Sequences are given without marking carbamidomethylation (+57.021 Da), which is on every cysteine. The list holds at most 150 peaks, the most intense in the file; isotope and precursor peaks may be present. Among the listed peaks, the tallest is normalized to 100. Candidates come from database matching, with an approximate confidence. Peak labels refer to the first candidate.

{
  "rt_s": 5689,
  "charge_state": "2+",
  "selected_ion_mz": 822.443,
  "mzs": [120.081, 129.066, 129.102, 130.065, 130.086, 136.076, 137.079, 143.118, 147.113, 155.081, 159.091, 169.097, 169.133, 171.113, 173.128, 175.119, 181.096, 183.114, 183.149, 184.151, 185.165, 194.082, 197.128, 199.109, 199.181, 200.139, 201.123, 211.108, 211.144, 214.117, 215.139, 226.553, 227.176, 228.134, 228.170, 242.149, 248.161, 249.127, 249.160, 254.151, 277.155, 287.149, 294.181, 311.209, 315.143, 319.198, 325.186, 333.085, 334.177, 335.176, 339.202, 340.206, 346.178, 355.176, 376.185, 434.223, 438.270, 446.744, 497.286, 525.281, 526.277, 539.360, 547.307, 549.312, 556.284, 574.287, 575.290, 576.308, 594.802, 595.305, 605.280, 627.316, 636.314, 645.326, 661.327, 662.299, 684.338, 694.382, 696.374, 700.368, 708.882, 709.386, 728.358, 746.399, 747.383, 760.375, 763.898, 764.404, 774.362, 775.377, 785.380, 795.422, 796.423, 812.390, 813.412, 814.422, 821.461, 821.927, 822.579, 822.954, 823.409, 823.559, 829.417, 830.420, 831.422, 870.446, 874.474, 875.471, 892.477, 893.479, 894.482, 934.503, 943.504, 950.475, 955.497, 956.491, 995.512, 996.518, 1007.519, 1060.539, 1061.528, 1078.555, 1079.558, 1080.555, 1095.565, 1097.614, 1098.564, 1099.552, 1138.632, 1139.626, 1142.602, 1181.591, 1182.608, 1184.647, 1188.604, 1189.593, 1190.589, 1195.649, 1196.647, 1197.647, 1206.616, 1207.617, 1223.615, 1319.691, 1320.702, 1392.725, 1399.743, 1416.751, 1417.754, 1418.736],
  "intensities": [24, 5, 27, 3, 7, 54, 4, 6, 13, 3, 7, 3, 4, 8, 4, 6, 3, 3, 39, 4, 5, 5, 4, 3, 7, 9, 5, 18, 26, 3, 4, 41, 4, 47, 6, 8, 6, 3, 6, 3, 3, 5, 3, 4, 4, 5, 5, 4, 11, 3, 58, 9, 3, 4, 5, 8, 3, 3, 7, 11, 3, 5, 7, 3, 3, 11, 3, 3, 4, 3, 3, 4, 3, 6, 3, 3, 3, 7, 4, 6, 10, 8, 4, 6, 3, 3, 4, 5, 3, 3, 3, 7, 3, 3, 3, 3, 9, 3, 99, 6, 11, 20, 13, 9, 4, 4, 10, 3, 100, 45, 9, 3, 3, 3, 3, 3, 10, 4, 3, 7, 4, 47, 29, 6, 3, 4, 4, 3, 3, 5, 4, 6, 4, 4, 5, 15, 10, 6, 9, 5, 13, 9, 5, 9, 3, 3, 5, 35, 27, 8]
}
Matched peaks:
y1: 147.113
y2: 248.161
y3: 319.198
y4: 434.223
y5: 547.307
y6: 694.382
y7: 795.422
y8: 892.477
y8++: 446.744
y9: 1078.555
y10: 1206.616
y11: 1319.691
y12: 1416.751
y12++: 708.882
b2: 228.134
b3: 325.186
b4: 438.270
y1-H2O: 129.102
y1-NH3: 130.086
y8-H2O: 874.474
y9-H2O: 1060.539
y9-NH3: 1061.528
y10-H2O: 1188.604
y10-NH3: 1189.593
y10-H2O++: 594.802
y12-NH3++: 700.368
y13-H2O++: 763.898
y13-NH3++: 764.404
b2-NH3: 211.108
a2: 200.139
int(PT-CO): 171.113
int(PT-H2O): 181.096
int(PL-CO): 183.149
int(PT): 199.109
int(PL): 211.144
int(LQ): 242.149
int(QW-CO): 287.149
int(QW): 315.143
int(QPL): 339.202
int(PTF): 346.178
int(FLD): 376.185
int(PLQW): 525.281
int(PTFLD): 574.287
int(PTFLDA): 645.326
immonium F: 120.081
immonium W: 159.091
int(PL-CO) isotope: 184.151
int(QPL) isotope: 340.206
int(PTFLD) isotope: 575.290
y10-H2O++ isotope: 595.305
y12++ isotope: 709.386
y7 isotope: 796.423
y8-H2O isotope: 875.471
y8 isotope: 893.479
y8 2nd isotope: 894.482
y9 isotope: 1079.558
y9 2nd isotope: 1080.555
y10-NH3 isotope: 1190.589
y10 isotope: 1207.617
y11 isotope: 1320.702
y12 isotope: 1417.754
Candidate: VQPLQWPTFLDATK, probability 99%
Modified residues: none
Molecular formula: C78H118N18O21
Bonds covered: 12 of 13
Protein: ABC-type dipeptide transport system, periplasmic component (Ferpe_0761, H9UBI5)
Species: Fervidobacterium pennivorans
Observed mass: 1642.871 Da

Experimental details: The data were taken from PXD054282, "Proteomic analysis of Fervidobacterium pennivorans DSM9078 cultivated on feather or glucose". Material from Fervidobacterium pennivorans DSM 9078 was analysed. The sample: strain: DSM 9078; genome: CP003260. Peptides were generated by digestion with trypsin. The data come from Orbitrap Exploris 480.